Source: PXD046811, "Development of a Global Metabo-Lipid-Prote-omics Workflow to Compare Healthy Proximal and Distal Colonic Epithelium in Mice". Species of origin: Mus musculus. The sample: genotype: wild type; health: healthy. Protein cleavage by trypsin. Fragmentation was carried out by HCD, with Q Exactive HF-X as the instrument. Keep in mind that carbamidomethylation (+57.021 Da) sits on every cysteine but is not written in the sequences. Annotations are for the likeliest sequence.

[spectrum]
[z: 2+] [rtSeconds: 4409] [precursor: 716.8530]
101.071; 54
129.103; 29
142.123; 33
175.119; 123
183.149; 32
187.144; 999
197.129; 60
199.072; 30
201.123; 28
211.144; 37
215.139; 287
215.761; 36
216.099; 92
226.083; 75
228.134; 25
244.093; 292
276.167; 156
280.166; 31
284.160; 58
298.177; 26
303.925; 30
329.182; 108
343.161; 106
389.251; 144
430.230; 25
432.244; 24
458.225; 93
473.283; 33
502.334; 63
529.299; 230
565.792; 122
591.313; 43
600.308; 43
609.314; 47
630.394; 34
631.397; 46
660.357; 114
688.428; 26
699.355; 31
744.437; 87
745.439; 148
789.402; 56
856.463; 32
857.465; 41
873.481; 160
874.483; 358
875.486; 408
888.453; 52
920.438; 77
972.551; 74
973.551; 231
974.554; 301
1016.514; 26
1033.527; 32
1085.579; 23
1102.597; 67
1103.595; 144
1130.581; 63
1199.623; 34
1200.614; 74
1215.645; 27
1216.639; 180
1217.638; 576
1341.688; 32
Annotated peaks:
* 432.244 = y4
* 529.299 = y5
* 888.453 = y8
* 1016.514 = y9
* 1216.639 = y11
* 129.103 = y1-18
* 600.308 = y11-17^2+
* 199.072 = b2-18
* 101.071 = imm. Q
Peptide: ESSLQDMLPPSTK
Confidence in the match: high
Calculated mass: 1431.6915 Da | Matched intensity: 9% | Backbone bonds with an ion: 5 of 12 | Precursor neutral mass: 1431.691 Da | Order not shown by the fragments: E1-S2, S3-L4, D6-L8, P10-K13
Likely also present: ITSPLMEPSSIEK, 2+, precursor 716.37. Ions: b2 215.139, y6 660.357, y7 789.402, y8 920.438, y9 1033.527, y10 1130.581